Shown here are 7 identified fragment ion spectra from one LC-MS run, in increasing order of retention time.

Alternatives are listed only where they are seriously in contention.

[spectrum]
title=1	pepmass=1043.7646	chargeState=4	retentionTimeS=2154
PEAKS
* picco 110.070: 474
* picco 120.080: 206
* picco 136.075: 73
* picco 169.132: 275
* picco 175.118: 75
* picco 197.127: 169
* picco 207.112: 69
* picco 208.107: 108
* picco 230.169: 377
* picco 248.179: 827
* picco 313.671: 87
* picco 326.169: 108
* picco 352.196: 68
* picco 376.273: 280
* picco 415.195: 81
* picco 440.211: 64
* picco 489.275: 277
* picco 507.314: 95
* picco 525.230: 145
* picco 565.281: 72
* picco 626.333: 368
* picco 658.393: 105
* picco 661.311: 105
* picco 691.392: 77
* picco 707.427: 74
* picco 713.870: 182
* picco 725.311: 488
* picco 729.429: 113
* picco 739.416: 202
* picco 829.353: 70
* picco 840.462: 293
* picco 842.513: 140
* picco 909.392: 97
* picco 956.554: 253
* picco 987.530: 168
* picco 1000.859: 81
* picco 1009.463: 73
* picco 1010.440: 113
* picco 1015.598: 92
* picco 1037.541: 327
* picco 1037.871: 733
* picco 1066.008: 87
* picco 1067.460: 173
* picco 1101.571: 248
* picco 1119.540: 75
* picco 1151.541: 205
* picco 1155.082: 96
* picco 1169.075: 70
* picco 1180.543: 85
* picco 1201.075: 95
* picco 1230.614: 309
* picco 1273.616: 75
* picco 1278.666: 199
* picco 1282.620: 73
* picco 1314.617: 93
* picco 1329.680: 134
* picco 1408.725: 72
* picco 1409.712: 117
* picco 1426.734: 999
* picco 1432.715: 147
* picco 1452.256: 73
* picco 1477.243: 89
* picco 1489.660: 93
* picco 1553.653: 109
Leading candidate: (tmt)-SM(ox)TC(cam)PSTGLEEDILTHIGNVASSVPVENFTIHGGLSR with an M+1 precursor
Confidence in the match: 0.99
Formula: C175[13C]4H289N48[15N]O61S2
Matched intensity: 61%
Bond coverage: 21 of 36
Peak labels: 110.070 = imm H; 120.080 = imm F; 169.132 = internal VP-CO; 175.118 = y1; 197.127 = internal VP; 230.169 = intact tag; 313.671 = y6^2; 326.169 = internal PVE; 352.196 = internal LTH; 440.211 = internal PVEN; 489.275 = y5; 565.281 = b3; 626.333 = y6; 661.311 = b4-CH4SO; 713.870 = y13^2; 725.311 = b4; 739.416 = y7; 840.462 = y8; 909.392 = b6; 987.530 = y9; 1009.463 = b16^2; 1010.440 = b7; 1066.008 = b17^2; 1067.460 = b8; 1101.571 = y10; 1151.541 = b19^2; 1180.543 = b9; 1201.075 = b20^2; 1230.614 = y11; 1314.617 = b23-H2O^2; 1329.680 = y12; 1408.725 = y13-H2O; 1409.712 = y13-NH3; 1426.734 = y13; 1489.660 = b12-CH4SO; 1553.653 = b12

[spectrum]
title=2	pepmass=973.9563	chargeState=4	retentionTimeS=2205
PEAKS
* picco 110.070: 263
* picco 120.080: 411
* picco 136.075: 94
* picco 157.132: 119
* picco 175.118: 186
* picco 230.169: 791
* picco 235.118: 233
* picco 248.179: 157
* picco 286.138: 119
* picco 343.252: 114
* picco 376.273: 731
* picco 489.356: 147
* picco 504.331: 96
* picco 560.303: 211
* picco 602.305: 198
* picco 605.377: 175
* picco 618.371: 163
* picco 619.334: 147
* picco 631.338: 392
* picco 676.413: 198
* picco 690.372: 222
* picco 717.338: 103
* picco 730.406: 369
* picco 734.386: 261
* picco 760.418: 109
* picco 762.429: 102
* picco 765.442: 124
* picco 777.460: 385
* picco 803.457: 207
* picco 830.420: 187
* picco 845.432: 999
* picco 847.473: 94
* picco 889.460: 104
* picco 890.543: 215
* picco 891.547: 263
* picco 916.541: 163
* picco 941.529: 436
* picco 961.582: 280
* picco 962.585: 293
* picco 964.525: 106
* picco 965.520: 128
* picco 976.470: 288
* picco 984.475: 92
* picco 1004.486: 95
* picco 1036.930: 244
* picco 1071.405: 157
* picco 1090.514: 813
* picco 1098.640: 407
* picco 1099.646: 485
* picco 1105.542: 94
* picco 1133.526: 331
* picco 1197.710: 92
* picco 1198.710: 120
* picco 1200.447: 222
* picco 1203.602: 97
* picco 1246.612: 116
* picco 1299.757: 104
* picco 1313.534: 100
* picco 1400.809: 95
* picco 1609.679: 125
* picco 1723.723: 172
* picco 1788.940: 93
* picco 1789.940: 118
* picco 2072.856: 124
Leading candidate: (tmt)-LGC(cam)AVDMNIALATFIPHDNGPAAIEEC(cam)C(cam)NWFR with an M+1 precursor
Confidence in the match: 0.90
Formula: C167[13C]4H260N45[15N]O50S4
Matched intensity: 42%
Bond coverage: 15 of 31
Peak labels: 110.070 = imm H; 120.080 = imm F; 175.118 = y1; 230.169 = intact tag; 286.138 = internal AVD; 343.252 = b1; 560.303 = b3; 631.338 = b4; 730.406 = b5; 845.432 = b6; 976.470 = b7; 1036.930 = y17^2; 1071.405 = y7; 1090.514 = b8; 1200.447 = y8; 1203.602 = b9; 1313.534 = y9; 1609.679 = y13; 1723.723 = y14; 2072.856 = y17

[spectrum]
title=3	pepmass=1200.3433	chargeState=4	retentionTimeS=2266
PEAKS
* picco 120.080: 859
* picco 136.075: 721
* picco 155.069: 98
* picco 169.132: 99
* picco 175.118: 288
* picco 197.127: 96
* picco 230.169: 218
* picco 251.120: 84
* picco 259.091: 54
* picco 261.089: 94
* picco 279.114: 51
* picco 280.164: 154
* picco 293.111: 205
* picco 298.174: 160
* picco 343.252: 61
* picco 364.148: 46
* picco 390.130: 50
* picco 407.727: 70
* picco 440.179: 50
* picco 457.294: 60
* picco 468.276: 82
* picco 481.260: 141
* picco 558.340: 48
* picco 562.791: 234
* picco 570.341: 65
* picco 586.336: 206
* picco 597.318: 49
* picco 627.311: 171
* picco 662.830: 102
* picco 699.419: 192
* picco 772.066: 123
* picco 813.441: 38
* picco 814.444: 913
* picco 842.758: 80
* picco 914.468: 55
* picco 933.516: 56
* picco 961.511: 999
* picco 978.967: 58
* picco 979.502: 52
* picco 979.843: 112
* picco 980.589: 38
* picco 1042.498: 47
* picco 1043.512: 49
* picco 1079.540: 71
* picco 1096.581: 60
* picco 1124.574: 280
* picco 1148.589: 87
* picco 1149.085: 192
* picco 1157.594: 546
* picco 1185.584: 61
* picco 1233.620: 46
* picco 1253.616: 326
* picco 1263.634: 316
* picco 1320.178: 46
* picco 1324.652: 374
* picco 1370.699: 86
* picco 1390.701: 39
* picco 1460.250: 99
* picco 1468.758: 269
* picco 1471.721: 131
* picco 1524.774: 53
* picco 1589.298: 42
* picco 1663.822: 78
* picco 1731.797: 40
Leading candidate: (tmt)-LNEIDFYEAFMEEPVTIPDK(tmt)PNSEEEIVSFVEEHRR with an M+2 precursor
Confidence in the match: 0.99
Formula: C209[13C]8H329N49[15N]2O69S
Matched intensity: 88%
Bond coverage: 20 of 35
Peak labels: 120.080 = imm F; 136.075 = imm Y; 169.132 = internal PV-CO; 175.118 = y1; 197.127 = internal PV; 230.169 = intact tag; 251.120 = internal FM-CO; 259.091 = internal EE; 261.089 = internal ME; 279.114 = internal FM; 280.164 = internal PVT-H2O; 293.111 = internal YE; 298.174 = internal PVT; 343.252 = b1; 364.148 = internal YEA; 390.130 = internal MEE; 440.179 = internal FYE; 457.294 = b2; 468.276 = y3; 558.340 = a3; 570.341 = internal PDK(tmt); 586.336 = b3; 597.318 = y4; 699.419 = b4; 772.066 = y17^3; 814.444 = b5; 842.758 = y19^3; 933.516 = a6; 961.511 = b6; 978.967 = y16^2; 979.502 = y23^3; 979.843 = y23^3 13C; 1042.498 = y8-NH3; 1096.581 = a7; 1124.574 = b7; 1148.589 = y17-H2O^2; 1149.085 = y17-NH3^2; 1157.594 = y17^2; 1253.616 = b8; 1263.634 = y19^2; 1320.178 = y20^2; 1324.652 = b9; 1370.699 = y21^2; 1460.250 = b21-H2O^2; 1468.758 = y23^2; 1471.721 = b10; 1524.774 = y24-NH3^2; 1589.298 = y25-NH3^2; 1731.797 = b12

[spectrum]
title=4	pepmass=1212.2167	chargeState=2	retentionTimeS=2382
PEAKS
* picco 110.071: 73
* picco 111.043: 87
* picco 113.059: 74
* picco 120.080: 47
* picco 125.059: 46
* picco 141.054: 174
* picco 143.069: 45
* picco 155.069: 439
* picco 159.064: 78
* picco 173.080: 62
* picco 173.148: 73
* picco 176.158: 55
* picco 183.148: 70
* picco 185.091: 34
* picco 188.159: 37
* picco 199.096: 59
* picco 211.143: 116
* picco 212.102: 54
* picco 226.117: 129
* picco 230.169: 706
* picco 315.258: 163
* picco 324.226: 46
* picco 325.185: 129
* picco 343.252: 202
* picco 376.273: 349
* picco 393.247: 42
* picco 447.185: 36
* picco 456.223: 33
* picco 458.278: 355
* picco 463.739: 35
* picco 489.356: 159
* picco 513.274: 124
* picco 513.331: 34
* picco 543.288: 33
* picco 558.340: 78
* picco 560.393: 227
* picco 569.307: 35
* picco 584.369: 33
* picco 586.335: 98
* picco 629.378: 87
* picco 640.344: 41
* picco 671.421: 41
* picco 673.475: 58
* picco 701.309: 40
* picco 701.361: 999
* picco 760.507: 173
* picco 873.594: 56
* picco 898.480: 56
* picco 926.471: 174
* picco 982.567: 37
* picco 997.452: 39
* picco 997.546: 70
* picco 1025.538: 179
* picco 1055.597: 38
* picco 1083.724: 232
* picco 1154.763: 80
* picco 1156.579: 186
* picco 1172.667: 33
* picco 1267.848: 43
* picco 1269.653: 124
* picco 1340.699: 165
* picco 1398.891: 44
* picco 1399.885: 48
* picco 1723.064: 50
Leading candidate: (tmt)-IN(deam)QDPQVMLAPLISIALK(tmt)
Confidence in the match: 0.98
Formula: C105[13C]8H193N23[15N]2O30S
Matched intensity: 73%
Bond coverage: 15 of 17
Peak labels: 183.148 = internal PL-CO; 211.143 = internal PL; 226.117 = internal PQ; 230.169 = intact tag; 315.258 = a1; 324.226 = internal PLI; 325.185 = internal PQV; 343.252 = b1; 376.273 = y1; 456.223 = internal PQVM; 458.278 = b2; 489.356 = y2; 558.340 = a3; 560.393 = y3; 569.307 = b3-NH3; 586.335 = b3; 640.344 = internal PQVMLA; 673.475 = y4; 701.361 = b4; 760.507 = y5; 873.594 = y6; 898.480 = a6; 926.471 = b6; 997.546 = a7; 1025.538 = b7; 1083.724 = y8; 1154.763 = y9; 1156.579 = b8; 1267.848 = y10; 1269.653 = b9; 1340.699 = b10; 1398.891 = y11; 1399.885 = y11 13C; 1723.064 = y14

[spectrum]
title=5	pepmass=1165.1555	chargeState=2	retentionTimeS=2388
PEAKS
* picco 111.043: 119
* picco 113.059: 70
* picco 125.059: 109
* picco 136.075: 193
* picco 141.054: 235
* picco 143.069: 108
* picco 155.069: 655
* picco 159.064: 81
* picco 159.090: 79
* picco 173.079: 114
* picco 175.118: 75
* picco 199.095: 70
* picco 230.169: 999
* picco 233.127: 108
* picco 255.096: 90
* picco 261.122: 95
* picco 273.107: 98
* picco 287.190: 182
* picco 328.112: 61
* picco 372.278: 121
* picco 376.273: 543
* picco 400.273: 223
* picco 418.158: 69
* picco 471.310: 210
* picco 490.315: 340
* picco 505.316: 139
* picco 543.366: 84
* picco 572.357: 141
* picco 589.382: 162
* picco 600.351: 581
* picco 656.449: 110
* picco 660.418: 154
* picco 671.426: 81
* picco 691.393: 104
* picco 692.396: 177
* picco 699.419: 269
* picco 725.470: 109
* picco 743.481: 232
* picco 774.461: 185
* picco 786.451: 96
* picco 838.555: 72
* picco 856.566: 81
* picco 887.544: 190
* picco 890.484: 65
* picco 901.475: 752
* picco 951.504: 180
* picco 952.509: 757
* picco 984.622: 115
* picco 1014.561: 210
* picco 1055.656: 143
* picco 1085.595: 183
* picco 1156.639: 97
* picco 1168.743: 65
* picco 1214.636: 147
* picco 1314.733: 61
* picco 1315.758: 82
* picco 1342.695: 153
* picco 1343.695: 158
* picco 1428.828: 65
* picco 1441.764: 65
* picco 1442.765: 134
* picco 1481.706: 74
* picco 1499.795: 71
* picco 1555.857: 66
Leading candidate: (tmt)-GLAEVSDIAEQVLNAVNK(tmt) with an M+1 precursor
Confidence in the match: 0.99
Formula: C96[13C]8H176N24[15N]2O33
Matched intensity: 54%
Bond coverage: 17 of 17
Peak labels: 230.169 = intact tag; 287.190 = b1; 372.278 = a2; 376.273 = y1; 400.273 = b2; 471.310 = b3; 490.315 = y2; 572.357 = y3-NH3; 589.382 = y3; 600.351 = b4; 660.418 = y4; 671.426 = a5; 699.419 = b5; 774.461 = y5; 786.451 = b6; 887.544 = y6; 901.475 = b7; 1014.561 = b8; 1085.595 = b9; 1214.636 = b10; 1342.695 = b11; 1343.695 = b11 13C; 1441.764 = b12; 1442.765 = b12 13C

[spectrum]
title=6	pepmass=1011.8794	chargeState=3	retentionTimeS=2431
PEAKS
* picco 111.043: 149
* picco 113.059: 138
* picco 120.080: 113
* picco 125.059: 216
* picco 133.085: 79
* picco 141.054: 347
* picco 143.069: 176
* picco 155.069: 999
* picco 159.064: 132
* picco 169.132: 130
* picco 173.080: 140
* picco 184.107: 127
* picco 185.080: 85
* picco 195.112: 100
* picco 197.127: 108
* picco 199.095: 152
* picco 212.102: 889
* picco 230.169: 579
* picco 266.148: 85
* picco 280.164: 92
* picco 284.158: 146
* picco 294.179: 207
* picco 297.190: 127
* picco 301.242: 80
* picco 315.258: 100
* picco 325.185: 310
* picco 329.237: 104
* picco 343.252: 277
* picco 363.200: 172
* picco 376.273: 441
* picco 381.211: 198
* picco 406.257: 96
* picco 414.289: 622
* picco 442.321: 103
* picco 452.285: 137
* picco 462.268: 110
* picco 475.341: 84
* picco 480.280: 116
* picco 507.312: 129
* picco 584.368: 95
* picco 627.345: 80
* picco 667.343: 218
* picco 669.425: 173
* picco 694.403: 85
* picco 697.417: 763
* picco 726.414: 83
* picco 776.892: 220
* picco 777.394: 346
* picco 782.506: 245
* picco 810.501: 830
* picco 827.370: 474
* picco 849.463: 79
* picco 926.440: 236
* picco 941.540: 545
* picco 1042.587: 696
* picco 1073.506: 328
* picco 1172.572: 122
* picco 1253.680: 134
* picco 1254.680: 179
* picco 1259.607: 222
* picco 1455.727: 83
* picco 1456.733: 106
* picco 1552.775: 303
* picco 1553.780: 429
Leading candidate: (tmt)-IAPWIMTPNILPPVSVFVC(cam)C(cam)MK(tmt) with an M+2 precursor
Confidence in the match: 0.99
Formula: C135[13C]8H229N29[15N]2O32S4
Matched intensity: 74%
Bond coverage: 17 of 21
Peak labels: 120.080 = imm F; 169.132 = internal PV-CO; 184.107 = internal PN-CO; 195.112 = internal PP; 197.127 = internal PV; 212.102 = internal PN; 230.169 = intact tag; 266.148 = internal PVS-H2O; 284.158 = internal PVS; 294.179 = internal PPV; 315.258 = a1; 325.185 = internal PNI; 343.252 = b1; 376.273 = y1; 381.211 = internal PPVS; 414.289 = b2; 480.280 = internal PPVSV; 507.312 = y2; 627.345 = internal PPVSVF; 667.343 = y3; 669.425 = a4; 697.417 = b4; 776.892 = y11^2; 777.394 = y11^2 13C; 782.506 = a5; 810.501 = b5; 827.370 = y4; 926.440 = y5; 941.540 = b6; 1042.587 = b7; 1073.506 = y6; 1172.572 = y7; 1253.680 = b9; 1254.680 = b9 13C; 1259.607 = y8; 1455.727 = y10; 1456.733 = y10 13C; 1552.775 = y11; 1553.780 = y11 13C

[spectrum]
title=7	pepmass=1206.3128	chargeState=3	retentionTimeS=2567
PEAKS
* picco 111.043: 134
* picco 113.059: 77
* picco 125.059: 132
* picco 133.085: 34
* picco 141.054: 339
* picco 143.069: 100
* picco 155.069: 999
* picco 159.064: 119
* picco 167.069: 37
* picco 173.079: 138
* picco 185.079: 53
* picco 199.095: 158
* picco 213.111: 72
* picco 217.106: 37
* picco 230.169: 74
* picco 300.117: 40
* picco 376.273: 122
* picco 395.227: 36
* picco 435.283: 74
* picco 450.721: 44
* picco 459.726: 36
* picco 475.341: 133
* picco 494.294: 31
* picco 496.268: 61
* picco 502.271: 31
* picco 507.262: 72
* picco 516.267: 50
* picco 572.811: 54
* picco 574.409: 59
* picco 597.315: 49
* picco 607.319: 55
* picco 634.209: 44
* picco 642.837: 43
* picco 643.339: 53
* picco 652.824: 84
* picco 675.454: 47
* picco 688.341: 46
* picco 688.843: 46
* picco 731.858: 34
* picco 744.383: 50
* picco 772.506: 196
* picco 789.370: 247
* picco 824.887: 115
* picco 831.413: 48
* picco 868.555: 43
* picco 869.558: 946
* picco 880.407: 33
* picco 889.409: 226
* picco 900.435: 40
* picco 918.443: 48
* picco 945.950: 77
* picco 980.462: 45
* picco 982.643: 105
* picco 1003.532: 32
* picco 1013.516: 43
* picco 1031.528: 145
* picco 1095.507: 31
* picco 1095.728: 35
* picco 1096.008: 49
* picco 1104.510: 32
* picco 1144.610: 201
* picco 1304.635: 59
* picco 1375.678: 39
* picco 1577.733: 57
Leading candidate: (tmt)-EHTFSSLLC(cam)ASDAELSETLSLLLPPTVVK(tmt) with an M+1 precursor
Confidence in the match: 0.99
Formula: C156[13C]8H269N35[15N]2O51S
Matched intensity: 60%
Bond coverage: 23 of 28
Peak labels: 230.169 = intact tag; 376.273 = y1; 395.227 = internal PPTV; 435.283 = y6^2; 450.721 = b6-H2O^2; 459.726 = b6^2; 475.341 = y2; 494.294 = internal PPTVV; 496.268 = b2; 507.262 = b7-H2O^2; 516.267 = b7^2; 572.811 = b8^2; 574.409 = y3; 597.315 = b3; 652.824 = b9^2; 675.454 = y4; 688.341 = b10^2; 688.843 = b10^2 13C; 731.858 = b11^2; 744.383 = b4; 772.506 = y5; 789.370 = b12^2; 824.887 = b13^2; 831.413 = b5; 869.558 = y6; 880.407 = b14-H2O^2; 889.409 = b14^2; 900.435 = b6-H2O; 918.443 = b6; 945.950 = b15^2; 980.462 = b16-H2O^2; 982.643 = y7; 1003.532 = a7; 1013.516 = b7-H2O; 1031.528 = b7; 1095.507 = b18-H2O^2; 1095.728 = y8; 1096.008 = b18-H2O^2 13C; 1104.510 = b18^2; 1144.610 = b8; 1304.635 = b9; 1375.678 = b10; 1577.733 = b12

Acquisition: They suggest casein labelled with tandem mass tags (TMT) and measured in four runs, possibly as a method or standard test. Proteins were digested with trypsin. Method used for fragmentation: HCD.